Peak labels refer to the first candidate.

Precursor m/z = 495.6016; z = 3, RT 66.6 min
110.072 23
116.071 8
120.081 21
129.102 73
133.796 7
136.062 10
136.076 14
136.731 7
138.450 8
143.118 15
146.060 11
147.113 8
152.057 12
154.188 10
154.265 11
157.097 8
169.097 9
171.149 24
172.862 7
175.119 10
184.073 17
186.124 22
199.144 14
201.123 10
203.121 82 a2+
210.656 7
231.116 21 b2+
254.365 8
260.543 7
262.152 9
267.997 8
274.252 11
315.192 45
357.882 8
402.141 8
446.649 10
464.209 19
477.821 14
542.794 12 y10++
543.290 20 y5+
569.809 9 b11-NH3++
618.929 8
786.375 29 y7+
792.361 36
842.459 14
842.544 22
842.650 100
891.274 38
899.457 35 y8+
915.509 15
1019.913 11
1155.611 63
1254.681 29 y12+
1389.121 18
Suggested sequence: MVVAGKLQDRGPDV
Match probability: 0.90
Mods: none
Mass error: +0.9 ppm
Share of listed intensity explained: 22%
Backbone bonds with an ion: 5 of 13
Taxon: Homo sapiens
Precursor neutral mass: 1483.783 Da
Order not fixed by the main ion series: M1-V2, V3-A4, G5-K6, Q8-D9, R10-V14

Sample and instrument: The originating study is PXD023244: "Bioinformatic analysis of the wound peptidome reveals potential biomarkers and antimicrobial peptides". Sample: Homo sapiens. Conditions of this sample: material: wound fluid; method: Q Exactive HF-X, label free, data-dependent acquisition. Proteolytic digestion was not part of the sample preparation.